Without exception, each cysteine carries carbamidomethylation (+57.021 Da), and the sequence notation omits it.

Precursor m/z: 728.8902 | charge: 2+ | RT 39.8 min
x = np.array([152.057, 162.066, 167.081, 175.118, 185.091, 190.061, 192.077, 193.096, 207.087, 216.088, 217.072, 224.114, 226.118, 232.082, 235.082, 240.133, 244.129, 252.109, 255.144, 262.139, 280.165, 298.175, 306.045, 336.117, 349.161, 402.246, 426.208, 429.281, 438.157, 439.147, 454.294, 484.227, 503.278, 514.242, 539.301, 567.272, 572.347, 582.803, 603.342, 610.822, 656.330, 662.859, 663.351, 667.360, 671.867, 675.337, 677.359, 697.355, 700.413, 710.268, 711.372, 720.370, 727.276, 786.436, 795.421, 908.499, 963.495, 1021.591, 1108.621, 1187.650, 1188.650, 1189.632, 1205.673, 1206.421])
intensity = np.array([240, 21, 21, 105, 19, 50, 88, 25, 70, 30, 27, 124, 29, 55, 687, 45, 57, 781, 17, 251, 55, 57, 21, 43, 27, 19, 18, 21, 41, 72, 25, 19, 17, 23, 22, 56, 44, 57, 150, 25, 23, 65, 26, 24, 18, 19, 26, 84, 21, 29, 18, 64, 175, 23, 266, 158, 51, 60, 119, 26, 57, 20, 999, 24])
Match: NHPSLIGAQHQVR
Confidence in the match: confident
Modified residues: none
Mass error: -2.5 ppm
Cleavages seen: 10 of 12
From protein: Type I secretion outer membrane protein, TolC family (SPO1240, Q5LU19)
Residues: 252-264
Observed mass: 1455.766 Da
Marked peaks: 167.08 (internal-PS-H2O) | 175.12 (y1) | 185.09 (internal-PS) | 224.11 (a2) | 235.08 (b2-NH3) | 252.11 (b2) | 280.17 (internal-PSL-H2O) | 298.18 (internal-PSL) | 349.16 (b3) | 402.25 (y3) | 539.30 (y4) | 603.34 (y11^2) | 662.86 (y12-H2O^2) | 663.35 (y12-NH3^2) | 667.36 (y5) | 671.87 (y12^2) | 720.37 (p-NH3^2) | 795.42 (y7) | 908.50 (y8) | 1021.59 (y9) | 1108.62 (y10) | 1187.65 (y11-H2O) | 1188.65 (y11-NH3) | 1205.67 (y11)

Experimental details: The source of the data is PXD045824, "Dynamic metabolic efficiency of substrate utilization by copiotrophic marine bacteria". Organisms in this study: Alteromonas macleodii and Ruegeria pomeroyi DSS-3. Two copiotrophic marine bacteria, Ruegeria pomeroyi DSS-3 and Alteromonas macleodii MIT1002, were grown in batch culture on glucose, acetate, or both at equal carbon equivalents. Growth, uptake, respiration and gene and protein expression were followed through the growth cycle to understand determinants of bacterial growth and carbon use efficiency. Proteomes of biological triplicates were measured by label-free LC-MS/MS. Conditions of this sample: strain: DSS-3; material: cells; medium: glucose + acetate. The protease used was trypsin. The data come from Orbitrap Fusion.